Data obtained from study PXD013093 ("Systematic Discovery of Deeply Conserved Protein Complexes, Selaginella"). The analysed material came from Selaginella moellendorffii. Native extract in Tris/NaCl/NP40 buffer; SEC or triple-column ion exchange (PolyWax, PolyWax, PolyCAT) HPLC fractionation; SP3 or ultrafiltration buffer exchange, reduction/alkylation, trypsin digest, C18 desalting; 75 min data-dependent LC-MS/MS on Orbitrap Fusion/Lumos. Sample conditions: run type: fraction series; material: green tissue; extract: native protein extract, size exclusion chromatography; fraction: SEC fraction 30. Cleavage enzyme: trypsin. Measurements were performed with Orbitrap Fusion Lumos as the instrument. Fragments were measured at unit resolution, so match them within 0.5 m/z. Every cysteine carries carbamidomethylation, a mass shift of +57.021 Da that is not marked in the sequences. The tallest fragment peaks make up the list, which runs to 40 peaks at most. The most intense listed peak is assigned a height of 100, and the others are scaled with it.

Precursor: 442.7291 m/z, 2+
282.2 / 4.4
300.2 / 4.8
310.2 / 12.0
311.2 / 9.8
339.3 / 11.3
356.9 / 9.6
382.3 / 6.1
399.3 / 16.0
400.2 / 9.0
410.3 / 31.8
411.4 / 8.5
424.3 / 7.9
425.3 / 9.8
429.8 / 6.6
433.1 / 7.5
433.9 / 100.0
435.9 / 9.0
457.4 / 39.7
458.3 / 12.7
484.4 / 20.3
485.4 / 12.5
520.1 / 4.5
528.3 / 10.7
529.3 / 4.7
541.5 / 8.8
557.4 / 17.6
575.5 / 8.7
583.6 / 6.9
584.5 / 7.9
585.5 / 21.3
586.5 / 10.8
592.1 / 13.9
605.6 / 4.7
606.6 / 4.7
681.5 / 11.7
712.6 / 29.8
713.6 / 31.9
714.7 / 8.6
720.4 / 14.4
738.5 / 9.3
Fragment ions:
310.2 y2+
457.4 y3+
528.3 y4+
585.5 y5+
300.2 b3+
575.5 b6+
282.2 b3-H2O+
339.3 b4-H2O+
410.3 b5-H2O+
557.4 b6-H2O+
720.4 b7-H2O+
738.5 b7+ or y7-NH3+
433.9 precursor-H2O++
411.4 b5-H2O+ isotope
458.3 y3+ isotope
529.3 y4+ isotope
586.5 y5+ isotope
Candidate: EGLGAFYK (prob. 99%)
Modified residues: none; Chemical formula: C42H61N9O12; Precursor error: -0.4 ppm; Matched intensity: 56%; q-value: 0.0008; Residues whose order the peaks leave open: E1-L3, Y7-K8